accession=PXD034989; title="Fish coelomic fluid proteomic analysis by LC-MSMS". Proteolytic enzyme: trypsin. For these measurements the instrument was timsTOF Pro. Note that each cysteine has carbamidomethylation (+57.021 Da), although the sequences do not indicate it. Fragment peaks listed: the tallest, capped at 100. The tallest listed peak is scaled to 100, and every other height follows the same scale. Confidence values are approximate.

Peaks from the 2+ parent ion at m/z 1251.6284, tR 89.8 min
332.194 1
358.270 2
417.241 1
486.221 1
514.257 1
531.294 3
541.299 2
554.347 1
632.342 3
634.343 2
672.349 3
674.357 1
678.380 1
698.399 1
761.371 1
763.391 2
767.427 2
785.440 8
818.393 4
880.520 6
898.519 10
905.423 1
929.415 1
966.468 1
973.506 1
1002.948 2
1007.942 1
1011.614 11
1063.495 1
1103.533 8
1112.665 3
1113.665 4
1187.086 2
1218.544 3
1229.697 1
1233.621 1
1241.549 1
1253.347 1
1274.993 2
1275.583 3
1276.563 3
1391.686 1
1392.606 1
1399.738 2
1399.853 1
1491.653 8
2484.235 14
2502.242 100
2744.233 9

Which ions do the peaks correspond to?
{"y3": 417.241, "y4-NH3": 514.257, "y4": 531.294, "y5": 632.342, "b7": 672.349, "y6": 761.371, "b8-H2O": 767.427, "b8": 785.440, "y7": 818.393, "b9-H2O": 880.520, "b9": 898.519, "y8": 905.423, "b10": 1011.614, "y10": 1103.533, "b11": 1112.665, "b11 isotope": 1113.665, "y11": 1218.544, "y12": 1275.583, "b14": 1399.738, "y14": 1491.653, "precursor": 2502.242}

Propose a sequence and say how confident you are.
  EGTASILILLTDGDPTSGETNIER [very strong, 99%]

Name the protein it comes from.
Inter-alpha-trypsin inhibitor heavy chain H3-like (LOC113055482, A0A6P6KZC9, Carassius auratus), residues 366 to 389.

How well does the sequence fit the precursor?
Compared with the calculated m/z (1251.6321), the error amounts to -3.0 ppm.

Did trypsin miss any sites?
No, none.

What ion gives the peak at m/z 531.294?
m/z 531.294 is labelled y4, which refers to the last 4 residues (NIER), charge 1+.